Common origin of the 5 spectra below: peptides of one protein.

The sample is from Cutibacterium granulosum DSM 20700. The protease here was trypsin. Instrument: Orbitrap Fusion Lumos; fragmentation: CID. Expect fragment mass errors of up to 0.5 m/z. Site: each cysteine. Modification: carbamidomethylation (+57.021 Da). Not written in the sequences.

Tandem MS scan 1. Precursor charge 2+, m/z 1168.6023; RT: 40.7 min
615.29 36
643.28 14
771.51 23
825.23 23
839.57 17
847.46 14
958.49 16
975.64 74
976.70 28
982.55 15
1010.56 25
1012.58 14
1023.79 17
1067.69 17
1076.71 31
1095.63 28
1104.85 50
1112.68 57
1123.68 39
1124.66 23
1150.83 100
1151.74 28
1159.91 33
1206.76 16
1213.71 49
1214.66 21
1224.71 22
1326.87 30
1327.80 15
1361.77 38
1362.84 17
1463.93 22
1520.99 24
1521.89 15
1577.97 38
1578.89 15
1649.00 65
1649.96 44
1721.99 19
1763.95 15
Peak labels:
y6	615.29
y7 +R	771.51
y9 +GF	975.64
y10 +H	1112.68
y11 +T	1213.71
y12 +L	1326.87
y13 +H	1463.93
y14 +G	1520.99
y15 +G	1577.97
y16 +A	1649.00
y16²⁺	825.23
y17 +D	1763.95
y21²⁺	1076.71
b11	1010.56
b12 +L	1123.68
b13 +T	1224.71
b14 +H	1361.77
b17 +GFR	1721.99
b20²⁺ +PNI	1023.79
b13-H2O	1206.76
a11 or y19²⁺	982.55
precursor-H2O²⁺	1159.91
y9+i	976.70
b12+i	1124.66
y11+i	1214.66
y12+i	1327.80
b14+i	1362.84
y14+i	1521.89
y15+i	1578.89
y16+i	1649.96
Best match: AIGMSLDAGGHLTHGFRPNISGK (99%)

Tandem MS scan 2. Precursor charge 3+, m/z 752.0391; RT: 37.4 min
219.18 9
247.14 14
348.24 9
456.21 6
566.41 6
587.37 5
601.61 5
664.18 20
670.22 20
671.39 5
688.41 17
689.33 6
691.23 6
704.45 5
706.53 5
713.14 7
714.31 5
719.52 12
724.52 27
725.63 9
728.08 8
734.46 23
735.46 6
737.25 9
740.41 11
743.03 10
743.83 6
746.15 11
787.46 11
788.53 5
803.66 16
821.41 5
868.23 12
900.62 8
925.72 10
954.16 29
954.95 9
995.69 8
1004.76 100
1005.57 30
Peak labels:
y5	587.37
y6 +T	688.41
y7 +V	787.46
y8 +I	900.62
y15²⁺	803.66
y16²⁺ +E	868.23
y17²⁺ +D	925.72
y18²⁺ +G	954.16
y19²⁺ +T	1004.76
y19³⁺	670.22
b2 +VF	247.14
b3 +T	348.24
b14²⁺	734.46
y19-H2O²⁺	995.69
a2	219.18
y6+i	689.33
y7+i	788.53
Best match: VFTGDEDPVAHADIVTTTTHK (99%)

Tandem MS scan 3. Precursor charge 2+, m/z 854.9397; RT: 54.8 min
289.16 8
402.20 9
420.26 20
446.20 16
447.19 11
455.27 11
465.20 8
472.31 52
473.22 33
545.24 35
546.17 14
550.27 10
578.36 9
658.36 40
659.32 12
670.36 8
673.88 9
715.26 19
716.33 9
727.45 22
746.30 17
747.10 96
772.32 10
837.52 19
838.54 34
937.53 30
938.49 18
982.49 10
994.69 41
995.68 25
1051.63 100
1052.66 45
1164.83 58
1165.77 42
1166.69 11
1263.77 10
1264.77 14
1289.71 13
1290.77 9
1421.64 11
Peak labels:
y3 +AAK	289.16
y4 +M	420.26
y6 +HI	670.36
y7 +G	727.45
y9 +PL	937.53
y10 +G	994.69
y11 +G	1051.63
y12 +L	1164.83
y13 +V	1263.77
b4	446.20
b5 +V	545.24
b6 +L	658.36
b7 +G	715.26
b8 +G	772.32
b10 +PL	982.49
b13 +GHI	1289.71
y4-H2O	402.20
b5+i	546.17
b6+i	659.32
b7+i	716.33
y9+i	938.49
y10+i	995.68
y11+i	1052.66
y12+i	1165.77
b13+i	1290.77
Best match: GCPMVLGGPLGHIMAAK (99%)

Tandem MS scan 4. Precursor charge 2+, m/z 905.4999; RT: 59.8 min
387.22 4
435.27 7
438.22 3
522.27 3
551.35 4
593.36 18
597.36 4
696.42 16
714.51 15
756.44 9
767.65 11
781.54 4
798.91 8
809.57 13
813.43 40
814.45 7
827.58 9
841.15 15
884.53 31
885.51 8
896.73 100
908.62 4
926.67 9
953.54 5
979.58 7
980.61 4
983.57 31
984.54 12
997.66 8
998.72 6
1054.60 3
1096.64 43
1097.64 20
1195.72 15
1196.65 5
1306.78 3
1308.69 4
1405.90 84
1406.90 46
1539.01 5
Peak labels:
y3 +YPR	435.27
y5 +SA	593.36
y6 +Y	756.44
y7 +G	813.43
y8 +A	884.53
y9 +V	983.57
y10 +I	1096.64
y11 +V	1195.72
y12 +L	1308.69
y13 +P	1405.90
y14²⁺ +K	767.65
y15²⁺ +F	841.15
b6	714.51
b7 +I	827.58
b8 +V	926.67
b9 +A	997.66
b10 +G	1054.60
b14	1539.01
b3-H2O	387.22
b5-H2O	597.36
b6-H2O	696.42
b7-H2O	809.57
b8-H2O	908.62
b9-H2O	979.58
precursor-H2O²⁺	896.73
y7+i	814.45
y8+i	885.51
y9+i	984.54
b9+i	998.72
y10+i	1097.64
y11+i	1196.65
y13+i	1406.90
Best match: EFKPLVIVAGYSAYPR (99%)

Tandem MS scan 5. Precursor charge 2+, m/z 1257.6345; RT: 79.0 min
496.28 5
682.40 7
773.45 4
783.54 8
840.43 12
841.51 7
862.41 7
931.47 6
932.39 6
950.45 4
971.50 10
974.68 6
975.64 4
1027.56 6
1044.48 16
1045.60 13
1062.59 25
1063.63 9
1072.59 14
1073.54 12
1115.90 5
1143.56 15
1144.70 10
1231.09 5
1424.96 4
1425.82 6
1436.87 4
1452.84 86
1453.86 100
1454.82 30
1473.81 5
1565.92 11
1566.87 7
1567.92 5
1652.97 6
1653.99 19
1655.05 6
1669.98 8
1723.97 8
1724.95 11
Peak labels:
y5	682.40
y7 +GT	840.43
y8 +M	971.50
y9 +T	1072.59
y10 +A	1143.56
y13 +PVL	1452.84
y14 +L	1565.92
y15 +S	1652.97
y16 +A	1723.97
b8	862.41
b10 +SL	1062.59
b7-H2O	773.45
b9-H2O	931.47
b9-NH3	932.39
b10-H2O	1044.48
b14-H2O	1424.96
b14-NH3	1425.82
y7+i	841.51
b10+i	1063.63
y10+i	1144.70
y14+i	1566.87
Best match: LIASENYASLPVLATMGTWFSDK (99%)

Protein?
Serine hydroxymethyltransferase (glyA, U1FBK2).

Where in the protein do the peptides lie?
LIASENYASLPVLATMGTWFSDK (52-74), AIGMSLDAGGHLTHGFRPNISGK (167-189), EFKPLVIVAGYSAYPR (216-231), VFTGDEDPVAHADIVTTTTHK (264-284), GCPMVLGGPLGHIMAAK (307-323).

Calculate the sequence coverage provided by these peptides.
covered=100; length=489 residues; coverage=20%